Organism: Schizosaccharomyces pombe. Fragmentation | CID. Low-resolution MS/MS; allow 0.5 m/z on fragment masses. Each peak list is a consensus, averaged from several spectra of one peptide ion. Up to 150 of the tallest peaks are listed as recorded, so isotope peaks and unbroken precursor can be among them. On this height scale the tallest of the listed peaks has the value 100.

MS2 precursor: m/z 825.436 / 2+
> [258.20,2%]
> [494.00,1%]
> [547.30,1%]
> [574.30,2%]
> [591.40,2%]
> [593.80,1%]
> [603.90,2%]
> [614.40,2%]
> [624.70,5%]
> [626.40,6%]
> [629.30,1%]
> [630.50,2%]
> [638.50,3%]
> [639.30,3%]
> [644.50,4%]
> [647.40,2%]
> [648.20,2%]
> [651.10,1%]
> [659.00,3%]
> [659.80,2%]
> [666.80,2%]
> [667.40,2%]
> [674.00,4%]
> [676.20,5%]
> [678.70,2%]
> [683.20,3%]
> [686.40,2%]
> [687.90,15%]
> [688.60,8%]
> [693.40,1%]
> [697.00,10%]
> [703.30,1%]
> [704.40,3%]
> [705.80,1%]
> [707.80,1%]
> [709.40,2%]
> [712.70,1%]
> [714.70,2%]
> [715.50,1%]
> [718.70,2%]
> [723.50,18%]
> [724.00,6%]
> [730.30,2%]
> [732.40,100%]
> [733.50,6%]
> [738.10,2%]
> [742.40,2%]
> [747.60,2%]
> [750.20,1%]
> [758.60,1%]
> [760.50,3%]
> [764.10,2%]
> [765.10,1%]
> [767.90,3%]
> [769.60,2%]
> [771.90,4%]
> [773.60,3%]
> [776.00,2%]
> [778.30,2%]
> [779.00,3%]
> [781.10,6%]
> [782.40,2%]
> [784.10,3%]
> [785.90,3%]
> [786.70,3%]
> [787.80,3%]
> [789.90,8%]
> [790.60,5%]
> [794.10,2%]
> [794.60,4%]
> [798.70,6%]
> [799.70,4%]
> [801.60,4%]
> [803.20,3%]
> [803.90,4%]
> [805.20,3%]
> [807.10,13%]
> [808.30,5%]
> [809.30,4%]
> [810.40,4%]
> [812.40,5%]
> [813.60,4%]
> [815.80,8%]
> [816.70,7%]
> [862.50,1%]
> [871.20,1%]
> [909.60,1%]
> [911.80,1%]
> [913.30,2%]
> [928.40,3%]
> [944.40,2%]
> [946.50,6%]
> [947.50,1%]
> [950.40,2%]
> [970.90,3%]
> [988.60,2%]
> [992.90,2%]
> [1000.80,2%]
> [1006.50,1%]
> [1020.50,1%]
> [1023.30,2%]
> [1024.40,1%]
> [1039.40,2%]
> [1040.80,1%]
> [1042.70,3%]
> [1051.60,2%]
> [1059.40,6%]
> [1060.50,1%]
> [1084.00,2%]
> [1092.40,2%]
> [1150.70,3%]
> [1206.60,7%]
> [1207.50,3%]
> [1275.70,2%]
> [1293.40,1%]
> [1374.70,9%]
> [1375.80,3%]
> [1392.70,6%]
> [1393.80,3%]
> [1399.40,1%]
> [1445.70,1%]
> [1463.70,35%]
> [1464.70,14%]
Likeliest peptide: IHHGESVSVLFSVAPA
Confidence in the match: very strong, 99%
Matched intensity: 46% | From protein: Ribose-phosphate pyrophosphokinase 2 (SPCC1620.06c, O94413) | Location: 306-321 | Organism: Schizosaccharomyces pombe | Residues whose order the peaks leave open: I1-E5, S6-V7, S8-V9, L10-F11, S12-V13, P15-A16
Peak identities:
574.30  b5
687.90  b13-H2O 2+
697.00  b13 2+
704.40  y7
723.50  b14-H2O 2+
732.40  a7 or b14 2+
742.40  b7-H2O
760.50  b7
928.40  b9-H2O
946.50  b9
947.50  b9 isotope
1206.60  b11
1207.50  b11 isotope
1374.70  b13-H2O
1375.80  b13-H2O isotope
1392.70  b13
1393.80  b13 isotope
1463.70  b14
1464.70  b14 isotope